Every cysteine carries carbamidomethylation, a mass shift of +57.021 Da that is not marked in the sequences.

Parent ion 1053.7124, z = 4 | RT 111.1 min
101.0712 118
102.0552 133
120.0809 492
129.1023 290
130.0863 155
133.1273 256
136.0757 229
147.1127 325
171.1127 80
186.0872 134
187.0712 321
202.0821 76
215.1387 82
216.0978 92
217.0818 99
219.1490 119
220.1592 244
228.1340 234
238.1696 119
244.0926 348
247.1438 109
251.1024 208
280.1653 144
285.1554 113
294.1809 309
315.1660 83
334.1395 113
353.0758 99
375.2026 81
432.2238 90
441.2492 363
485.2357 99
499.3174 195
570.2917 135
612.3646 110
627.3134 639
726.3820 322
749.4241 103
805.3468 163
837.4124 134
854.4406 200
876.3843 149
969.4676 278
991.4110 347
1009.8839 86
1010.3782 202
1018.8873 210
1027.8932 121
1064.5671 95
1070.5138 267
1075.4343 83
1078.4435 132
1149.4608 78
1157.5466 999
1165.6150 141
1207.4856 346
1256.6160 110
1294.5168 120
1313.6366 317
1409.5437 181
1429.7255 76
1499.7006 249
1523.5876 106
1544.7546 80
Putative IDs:
- DYGPRTDADSESDNSDNNTIFVQ(deam)GLGEGVSTDQVGEFFK [uncertain]
- DYGPRTDADSESDNSDNNTIFVQGLGEGVSTDQVGEFFK selected as M+1 [outside chance]
- DYGPRTDADSESDNSDNN(deam)TIFVQGLGEGVSTDQVGEFFK [outside chance]
- DYGPRTDADSESDNSDN(deam)NTIFVQGLGEGVSTDQVGEFFK [outside chance]
From protein: TATA-binding protein-associated factor 2N (TAF15, Q92804); Location: 217-255; Protein's organism: Homo sapiens
Assignments for the first candidate: 147.1127 -> y1 | 294.1809 -> y2 | 441.2492 -> y3 | 570.2917 -> y4 | 627.3134 -> y5 | 726.3820 -> y6 | 854.4406 -> y7 | 969.4676 -> y8 | 485.2357 -> y8^2 | 1070.5138 -> y9 | 1157.5466 -> y10 | 1256.6160 -> y11 | 1313.6366 -> y12 | 1499.7006 -> y14 | 805.3468 -> b7 | 876.3843 -> b8 | 991.4110 -> b9 | 1078.4435 -> b10 | 1207.4856 -> b11 | 1294.5168 -> b12 | 1409.5437 -> b13 | 1523.5876 -> b14 | 1027.8932 -> b19^2 | 129.1023 -> y1-18 | 130.0863 -> y1-17 | 837.4124 -> y7-17 | 1018.8873 -> b19-18^2 | 1075.4343 -> b20-18^2 | 1149.4608 -> b21-17^2 | 251.1024 -> a2 | 171.1127 -> GL internal | 187.0712 -> DA internal | 202.0821 -> NS internal | 215.1387 -> TI internal | 216.0978 -> NT internal | 217.0818 -> TD internal | 219.1490 -> FV-28 internal | 228.1340 -> QV internal | 244.0926 -> DQ internal | 247.1438 -> FV internal | 285.1554 -> QVG internal | 334.1395 -> GEF internal | 101.0712 -> imm Q | 102.0552 -> imm E | 120.0809 -> imm F | 136.0757 -> imm Y

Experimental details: Origin (species): Homo sapiens. Sample conditions: material: T lymphocyte nuclei; extract: TiO2 phosphopeptide enrichment; silac mix: resting vs IL-2 stimulated 5 min. Enzyme: trypsin. These are HCD spectra.